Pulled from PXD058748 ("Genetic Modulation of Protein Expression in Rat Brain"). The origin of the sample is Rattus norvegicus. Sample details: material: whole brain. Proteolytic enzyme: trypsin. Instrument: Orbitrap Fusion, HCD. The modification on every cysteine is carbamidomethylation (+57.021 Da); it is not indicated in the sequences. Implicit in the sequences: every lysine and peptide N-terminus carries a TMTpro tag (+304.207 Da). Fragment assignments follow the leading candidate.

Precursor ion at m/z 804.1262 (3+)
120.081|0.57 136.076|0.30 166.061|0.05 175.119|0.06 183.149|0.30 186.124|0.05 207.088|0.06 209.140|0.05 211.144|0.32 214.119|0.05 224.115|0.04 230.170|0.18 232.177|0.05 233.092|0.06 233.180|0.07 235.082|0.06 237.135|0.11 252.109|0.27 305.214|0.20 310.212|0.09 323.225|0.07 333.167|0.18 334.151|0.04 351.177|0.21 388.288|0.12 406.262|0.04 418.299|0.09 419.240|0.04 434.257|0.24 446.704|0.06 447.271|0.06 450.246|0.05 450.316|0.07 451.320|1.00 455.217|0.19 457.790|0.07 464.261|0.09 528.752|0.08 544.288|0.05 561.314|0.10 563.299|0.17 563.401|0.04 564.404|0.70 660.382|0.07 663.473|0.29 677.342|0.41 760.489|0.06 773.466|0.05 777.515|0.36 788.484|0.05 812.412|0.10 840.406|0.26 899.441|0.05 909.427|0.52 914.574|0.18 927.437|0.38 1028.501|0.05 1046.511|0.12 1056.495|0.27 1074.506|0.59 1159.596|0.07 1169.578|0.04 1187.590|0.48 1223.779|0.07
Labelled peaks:
120.08: immonium F
136.08: immonium Y
183.15: internal-LP-CO
186.12: internal-NV-CO
209.14: internal-VH-CO
211.14: internal-LP
214.12: internal-NV
224.12: internal-HN-CO
237.14: internal-VH
252.11: internal-HN
305.21: cleaved tag
310.21: internal-PLV
351.18: internal-VHN
406.26: a1+
434.26: b1+
447.27: internal-PLVH
450.25: internal-VHNV
451.32: y1+
457.79: y5++
464.26: internal-LVHN
561.31: internal-PLVHN
563.30: b2+
564.40: y2+
660.38: internal-PLVHNV
663.47: y3+
677.34: b3+
760.49: y4-NH3+
777.52: y4+
812.41: a4+
840.41: b4+
899.44: a5+
909.43: b5-H2O+
914.57: y5+
927.44: b5+
1046.51: a6+
1056.50: b6-H2O+
1074.51: b6+
1159.60: a7+
1169.58: b7-H2O+
1187.59: b7+
1223.78: y8+
ID: EENYSFLPLVHNVIK
Certainty: 99%
Elemental formula: C100[13C]14H178N22[15N]4O30
Mass error: +0.6 ppm
Explained intensity: 84%
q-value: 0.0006
Source protein: Mediator of RNA polymerase II transcription subunit 9 (Med9, B2RYF5)
Position in protein: 56-70
Neutral mass: 2409.357 Da